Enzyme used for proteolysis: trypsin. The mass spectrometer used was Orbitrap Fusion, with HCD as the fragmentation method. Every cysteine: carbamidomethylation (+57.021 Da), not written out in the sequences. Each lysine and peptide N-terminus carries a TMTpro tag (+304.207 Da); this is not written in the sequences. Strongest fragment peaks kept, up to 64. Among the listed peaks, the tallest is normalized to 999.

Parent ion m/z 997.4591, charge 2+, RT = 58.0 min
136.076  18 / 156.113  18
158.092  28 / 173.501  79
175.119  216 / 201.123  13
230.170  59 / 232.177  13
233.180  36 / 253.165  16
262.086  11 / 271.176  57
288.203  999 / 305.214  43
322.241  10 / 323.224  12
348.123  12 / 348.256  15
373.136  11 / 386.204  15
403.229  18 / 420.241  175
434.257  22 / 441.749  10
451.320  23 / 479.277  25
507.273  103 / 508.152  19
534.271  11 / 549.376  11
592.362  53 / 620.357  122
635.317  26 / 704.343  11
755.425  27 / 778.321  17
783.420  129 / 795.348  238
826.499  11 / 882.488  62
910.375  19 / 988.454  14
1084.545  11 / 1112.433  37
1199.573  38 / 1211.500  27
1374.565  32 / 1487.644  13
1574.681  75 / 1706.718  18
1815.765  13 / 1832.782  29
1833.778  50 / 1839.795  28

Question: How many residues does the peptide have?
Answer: The peptide is 14 residues long.

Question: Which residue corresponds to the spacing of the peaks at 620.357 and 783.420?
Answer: That is a gap of 163.063, so it matches tyrosine (Y) (residue mass 163.063).

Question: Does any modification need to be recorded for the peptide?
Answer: No modification to report.

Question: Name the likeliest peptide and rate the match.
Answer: DSLYVDSDCTMDIR (confidence 99%)

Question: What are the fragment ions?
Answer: 175.12 y1; 288.20 y2; 403.23 y3; 534.27 y4; 635.32 y5; 795.35 y6; 910.38 y7; 1112.43 y9; 1211.50 y10; 1374.57 y11; 1487.64 y12; 1574.68 y13; 420.24 b1; 507.27 b2; 620.36 b3; 783.42 b4; 882.49 b5; 1084.55 b7; 1199.57 b8; 1706.72 b12; 158.09 y1-NH3; 271.18 y2-NH3; 386.20 y3-NH3; 778.32 y6-NH3; 479.28 a2; 592.36 a3; 755.43 a4; 988.45 parent-H2O++; 201.12 internal SL; 262.09 internal CT; 348.12 internal TMD; 508.15 internal DCTM; 136.08 imm. Y; 305.21 cleaved tag